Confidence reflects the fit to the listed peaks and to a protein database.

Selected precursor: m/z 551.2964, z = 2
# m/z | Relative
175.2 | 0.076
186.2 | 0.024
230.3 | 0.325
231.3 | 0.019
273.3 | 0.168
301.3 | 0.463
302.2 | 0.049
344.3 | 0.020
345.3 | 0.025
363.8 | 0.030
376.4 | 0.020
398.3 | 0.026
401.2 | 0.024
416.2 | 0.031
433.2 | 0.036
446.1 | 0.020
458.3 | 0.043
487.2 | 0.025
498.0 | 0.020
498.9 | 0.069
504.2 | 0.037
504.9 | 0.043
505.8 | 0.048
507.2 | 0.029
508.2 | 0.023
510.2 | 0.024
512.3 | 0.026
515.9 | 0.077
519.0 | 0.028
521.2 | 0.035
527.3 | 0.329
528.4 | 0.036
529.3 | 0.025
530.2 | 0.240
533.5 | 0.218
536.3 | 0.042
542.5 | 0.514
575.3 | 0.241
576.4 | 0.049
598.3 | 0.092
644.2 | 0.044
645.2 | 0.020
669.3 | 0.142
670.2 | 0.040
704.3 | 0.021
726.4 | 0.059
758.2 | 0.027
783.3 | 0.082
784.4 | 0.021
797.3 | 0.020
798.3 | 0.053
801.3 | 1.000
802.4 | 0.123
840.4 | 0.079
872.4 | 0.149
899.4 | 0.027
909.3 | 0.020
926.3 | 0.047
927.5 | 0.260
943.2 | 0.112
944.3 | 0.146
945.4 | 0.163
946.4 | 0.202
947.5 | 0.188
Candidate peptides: {"[TMT6plex]-APEAAGGGSR": "confident, 99%"}
PTMs: a TMT 6/10/11-plex tag on the N-terminus | Monoisotopic mass: 1100.5777 Da | Precursor error: +0.5 ppm | Cleavages seen: 9 of 9 | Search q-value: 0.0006 | Protein: Phosphatidylinositol 3,4,5-trisphosphate 3-phosphatase and dual-specificity protein phosphatase PTEN (Pten, A0A024QYR9) | Observed mass: 1100.578 Da | Residues the ladder does not order: none
Fragment assignments:
mz,ion
175.2,y1
273.3,a1
301.3,b1
398.3,b2
416.2,y5-NH3
433.2,y5
487.2,y6-NH3
504.2,y6
527.3,b3
528.4,b3 M+1
542.5,prec-H2O++
575.3,y7
576.4,y7 M+1
598.3,b4
669.3,b5
670.2,b5 M+1
704.3,y8
726.4,b6
783.3,b7
801.3,y9
802.4,y9 M+1
840.4,b8
909.3,b9-H2O
927.5,b9

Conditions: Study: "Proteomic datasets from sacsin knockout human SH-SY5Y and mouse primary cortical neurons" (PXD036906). Organism: Mus musculus. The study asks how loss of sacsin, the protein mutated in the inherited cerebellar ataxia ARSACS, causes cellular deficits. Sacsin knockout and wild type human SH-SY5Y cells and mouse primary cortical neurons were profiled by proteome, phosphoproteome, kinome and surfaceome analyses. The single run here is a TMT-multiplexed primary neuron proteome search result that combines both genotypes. The protein sample was treated with trypsin for digestion. Method used for fragmentation: CID. Fragment masses are of low resolution, good to about 0.5 m/z.